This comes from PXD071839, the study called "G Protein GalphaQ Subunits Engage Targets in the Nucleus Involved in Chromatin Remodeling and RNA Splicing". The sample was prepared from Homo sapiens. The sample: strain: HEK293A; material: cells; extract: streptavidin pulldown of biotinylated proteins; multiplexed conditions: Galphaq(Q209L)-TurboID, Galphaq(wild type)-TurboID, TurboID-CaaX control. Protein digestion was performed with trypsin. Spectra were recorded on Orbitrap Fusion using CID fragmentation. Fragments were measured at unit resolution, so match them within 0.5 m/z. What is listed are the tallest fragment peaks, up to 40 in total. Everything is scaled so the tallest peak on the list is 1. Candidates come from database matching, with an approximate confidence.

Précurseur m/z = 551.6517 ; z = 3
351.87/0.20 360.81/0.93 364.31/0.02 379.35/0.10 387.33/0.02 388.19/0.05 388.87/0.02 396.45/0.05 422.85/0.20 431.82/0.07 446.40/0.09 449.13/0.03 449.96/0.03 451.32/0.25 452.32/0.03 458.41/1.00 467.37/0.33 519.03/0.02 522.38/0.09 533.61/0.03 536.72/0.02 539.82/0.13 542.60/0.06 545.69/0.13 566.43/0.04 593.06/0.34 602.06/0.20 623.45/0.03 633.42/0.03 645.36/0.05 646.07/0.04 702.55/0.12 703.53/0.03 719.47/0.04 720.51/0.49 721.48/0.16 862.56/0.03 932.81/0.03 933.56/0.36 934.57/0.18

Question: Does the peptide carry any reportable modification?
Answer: Yes, record a TMTpro tag on the N-terminus and a TMTpro tag on K11.

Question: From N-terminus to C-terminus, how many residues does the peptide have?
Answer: Residues: 11.

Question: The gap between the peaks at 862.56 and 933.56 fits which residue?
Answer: That is a gap of 71.00, so it matches alanine (A) (residue mass 71.04).

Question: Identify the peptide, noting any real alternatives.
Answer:
* [TMTpro]-TPQSGSAPTAK[TMTpro], probability 99%

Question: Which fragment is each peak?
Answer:
| m/z | ion |
|---|---|
| 451.32 | y1 |
| 522.38 | y2 |
| 623.45 | y3 |
| 720.51 | y4 |
| 360.81 | y4^2 |
| 396.45 | y5^2 |
| 862.56 | b6 |
| 933.56 | b7 |
| 467.37 | b7^2 |
| 566.43 | b9^2 |
| 602.06 | b10^2 |
| 702.55 | y4-18 |
| 379.35 | b5-18^2 |
| 422.85 | b6-18^2 |
| 458.41 | b7-18^2 |
| 593.06 | b10-18^2 |
| 545.69 | parent-18^3 |
| 452.32 | y1 iso1 |
| 721.48 | y4 iso1 |
| 934.57 | b7 iso1 |